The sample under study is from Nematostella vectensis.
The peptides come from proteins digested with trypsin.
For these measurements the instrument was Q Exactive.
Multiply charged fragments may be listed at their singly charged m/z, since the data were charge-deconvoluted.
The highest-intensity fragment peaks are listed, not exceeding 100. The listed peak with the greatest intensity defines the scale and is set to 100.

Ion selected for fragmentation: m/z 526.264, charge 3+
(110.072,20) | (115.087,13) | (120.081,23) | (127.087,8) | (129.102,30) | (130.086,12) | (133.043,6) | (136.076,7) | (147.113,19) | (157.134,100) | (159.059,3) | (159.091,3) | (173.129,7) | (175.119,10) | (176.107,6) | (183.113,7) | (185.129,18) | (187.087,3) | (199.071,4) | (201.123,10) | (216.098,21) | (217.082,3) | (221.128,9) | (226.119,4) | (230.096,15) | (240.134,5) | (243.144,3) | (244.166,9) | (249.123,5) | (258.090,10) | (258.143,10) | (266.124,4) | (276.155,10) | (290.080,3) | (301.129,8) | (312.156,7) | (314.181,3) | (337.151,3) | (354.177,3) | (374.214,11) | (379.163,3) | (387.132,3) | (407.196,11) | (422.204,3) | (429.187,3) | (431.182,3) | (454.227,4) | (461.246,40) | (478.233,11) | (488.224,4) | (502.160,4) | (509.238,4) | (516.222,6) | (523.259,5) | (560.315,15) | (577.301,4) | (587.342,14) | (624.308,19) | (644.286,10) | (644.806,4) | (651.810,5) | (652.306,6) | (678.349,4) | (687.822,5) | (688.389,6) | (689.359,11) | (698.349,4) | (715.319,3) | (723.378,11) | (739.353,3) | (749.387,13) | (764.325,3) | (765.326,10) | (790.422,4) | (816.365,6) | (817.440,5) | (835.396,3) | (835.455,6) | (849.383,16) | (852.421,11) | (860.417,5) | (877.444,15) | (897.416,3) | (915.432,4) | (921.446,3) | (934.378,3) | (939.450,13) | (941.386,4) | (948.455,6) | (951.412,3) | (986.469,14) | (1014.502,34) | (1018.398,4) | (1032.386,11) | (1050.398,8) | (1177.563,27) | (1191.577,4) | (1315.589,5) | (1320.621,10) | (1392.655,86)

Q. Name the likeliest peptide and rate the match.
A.
- AISQYHQATVAMEK [confident]

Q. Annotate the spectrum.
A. 110.072: immonium H | 129.102: y(1)-18 | 130.086: y(1)-17 | 136.076: immonium Y | 147.113: y(1) | 157.134: a(2) | 173.129: int IS-28 | 183.113: int IS-18 | 185.129: b(2) | 201.123: int IS | 216.098: int SQ | 244.166: a(3) | 258.143: y(2)-18 | 266.124: int HQ | 276.155: y(2) | 301.129: int YH | 379.163: int SQY | 407.196: y(3) | 429.187: int QYH | 478.233: y(4) | 516.222: int SQYH | 577.301: y(5) | 644.806: y(11)-17^2+ | 678.349: y(6) | 687.822: y(12)-18^2+ | 749.387: y(7) | 860.417: y(8)-17 | 877.444: y(8) | 1014.502: y(9) | 1177.563: y(10) | 1392.655: y(12)

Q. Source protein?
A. BRO1 domain-containing protein (NEMVEDRAFT_v1g181204, A7RRP2), residues 254 to 267.

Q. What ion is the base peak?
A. That peak, m/z 157.134, is a(2): the first 2 residues (AI), charge 1+, minus CO.